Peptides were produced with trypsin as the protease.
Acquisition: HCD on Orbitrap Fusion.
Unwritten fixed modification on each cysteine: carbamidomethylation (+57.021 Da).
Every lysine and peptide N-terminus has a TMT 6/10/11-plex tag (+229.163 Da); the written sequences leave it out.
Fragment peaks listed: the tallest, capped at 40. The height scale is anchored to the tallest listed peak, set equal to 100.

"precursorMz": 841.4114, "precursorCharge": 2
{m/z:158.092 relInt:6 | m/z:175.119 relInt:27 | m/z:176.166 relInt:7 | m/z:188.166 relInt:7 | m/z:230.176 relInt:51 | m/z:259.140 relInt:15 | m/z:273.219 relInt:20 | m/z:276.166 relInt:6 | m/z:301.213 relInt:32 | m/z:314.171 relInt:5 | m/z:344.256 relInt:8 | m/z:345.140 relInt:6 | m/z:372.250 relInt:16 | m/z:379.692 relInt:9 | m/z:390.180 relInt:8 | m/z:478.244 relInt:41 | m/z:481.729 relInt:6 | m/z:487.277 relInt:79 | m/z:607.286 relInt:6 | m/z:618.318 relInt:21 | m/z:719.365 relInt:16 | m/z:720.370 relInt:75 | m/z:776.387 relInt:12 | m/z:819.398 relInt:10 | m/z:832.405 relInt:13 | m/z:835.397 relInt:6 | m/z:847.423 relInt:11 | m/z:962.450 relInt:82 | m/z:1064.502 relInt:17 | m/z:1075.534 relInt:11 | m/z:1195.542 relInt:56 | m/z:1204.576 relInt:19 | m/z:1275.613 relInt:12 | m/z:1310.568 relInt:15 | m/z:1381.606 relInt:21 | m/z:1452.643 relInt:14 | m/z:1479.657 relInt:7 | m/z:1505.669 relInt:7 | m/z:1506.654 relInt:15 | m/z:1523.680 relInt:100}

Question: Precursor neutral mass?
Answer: By the relation M = (m/z − 1.00728) × 2, M is 1680.808 Da.

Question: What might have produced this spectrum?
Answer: AADMTGADIEAMTR - confident, 99%

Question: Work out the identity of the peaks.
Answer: 175.119 y1+; 276.166 y2+; 478.244 y4+; 607.286 y5+; 720.370 y6+; 835.397 y7+; 1064.502 y10+; 1195.542 y11+; 1310.568 y12+; 1381.606 y13+; 372.250 b2+; 487.277 b3+; 618.318 b4+; 719.365 b5+; 776.387 b6+; 847.423 b7+; 962.450 b8+; 1075.534 b9+; 1204.576 b10+; 1275.613 b11+; 158.092 y1-NH3+; 259.140 y2-NH3+; 390.180 y3-NH3+; 344.256 a2+; 832.405 prec-H2O++; 314.171 int IEA; 345.140 int TGAD

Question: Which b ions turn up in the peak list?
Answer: b2, b3, b4, b5, b6, b7, b8, b9, b10 and b11.

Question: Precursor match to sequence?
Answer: Theory gives m/z 841.4080; the error is then +4.1 ppm.

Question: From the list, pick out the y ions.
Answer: y1, y2, y4, y5, y6, y7, y10, y11, y12 and y13.

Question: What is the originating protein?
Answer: Large ribosomal subunit protein uL11 (rplK, P0A7J9), residues 114 to 127.